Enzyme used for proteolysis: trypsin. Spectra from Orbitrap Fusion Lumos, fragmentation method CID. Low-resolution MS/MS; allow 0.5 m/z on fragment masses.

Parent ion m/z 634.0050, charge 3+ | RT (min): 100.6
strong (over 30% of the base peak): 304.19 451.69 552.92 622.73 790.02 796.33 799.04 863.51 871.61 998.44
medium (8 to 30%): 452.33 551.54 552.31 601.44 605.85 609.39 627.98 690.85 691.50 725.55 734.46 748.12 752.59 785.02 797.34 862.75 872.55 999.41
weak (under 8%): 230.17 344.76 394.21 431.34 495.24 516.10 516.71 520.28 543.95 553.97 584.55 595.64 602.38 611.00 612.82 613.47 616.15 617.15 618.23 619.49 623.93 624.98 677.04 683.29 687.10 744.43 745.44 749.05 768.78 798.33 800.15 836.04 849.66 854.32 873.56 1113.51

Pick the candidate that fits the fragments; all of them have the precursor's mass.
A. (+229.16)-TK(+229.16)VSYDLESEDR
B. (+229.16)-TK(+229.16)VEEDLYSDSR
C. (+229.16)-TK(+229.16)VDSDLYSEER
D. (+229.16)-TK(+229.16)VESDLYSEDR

C - (+229.16)-TK(+229.16)VDSDLYSEER. Matched b and y ions: 6 for A, 5 for B, 17 for C and 6 for D.

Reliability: very high
Peak labels:
304.19: y2
344.76: b2++
451.69: b4++
520.28: y4
552.92: b6++
609.39: b7++
627.98: precursor-H2O+++
683.29: y5
690.85: b8++
725.55: b9-H2O++
734.46: b9++
790.02: b10-H2O++
796.33: y6
797.34: y6 M+1
799.04: b10++
863.51: b11++
998.44: y8
999.41: y8 M+1
1113.51: y9